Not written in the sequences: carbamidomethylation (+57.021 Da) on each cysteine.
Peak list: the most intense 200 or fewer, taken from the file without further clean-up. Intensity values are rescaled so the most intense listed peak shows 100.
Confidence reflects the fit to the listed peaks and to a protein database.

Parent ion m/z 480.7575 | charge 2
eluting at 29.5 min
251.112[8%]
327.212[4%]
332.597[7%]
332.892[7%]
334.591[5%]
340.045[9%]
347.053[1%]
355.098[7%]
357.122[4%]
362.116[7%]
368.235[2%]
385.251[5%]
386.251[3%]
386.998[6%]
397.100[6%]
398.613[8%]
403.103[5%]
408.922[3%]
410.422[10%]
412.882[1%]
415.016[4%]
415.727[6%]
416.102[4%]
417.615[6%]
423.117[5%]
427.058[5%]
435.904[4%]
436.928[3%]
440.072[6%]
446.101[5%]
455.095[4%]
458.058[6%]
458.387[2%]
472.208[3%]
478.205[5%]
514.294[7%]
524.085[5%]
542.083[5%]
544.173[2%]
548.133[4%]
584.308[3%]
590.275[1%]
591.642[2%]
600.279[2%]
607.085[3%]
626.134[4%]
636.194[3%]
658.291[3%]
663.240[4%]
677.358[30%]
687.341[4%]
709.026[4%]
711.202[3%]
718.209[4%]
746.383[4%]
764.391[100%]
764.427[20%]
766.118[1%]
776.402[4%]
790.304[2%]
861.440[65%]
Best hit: VPSYEPLR, probability 99%
Monoisotopic mass: 959.5076 Da; Intensity explained: 45%; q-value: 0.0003; Protein match: 5'-nucleotidase (NT5E, Q05927); Protein positions: 481-488; Protein's organism: Bos taurus; Observed mass: 959.500 Da
Annotated peaks:
385.251  y3
514.294  y4
677.358  y5
764.391  y6
861.440  y7
746.383  y6-H2O

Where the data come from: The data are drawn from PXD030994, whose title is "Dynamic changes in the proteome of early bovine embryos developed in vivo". Derived from Bos taurus. Proteins were subjected to digestion with trypsin. The spectra were recorded on timsTOF Pro.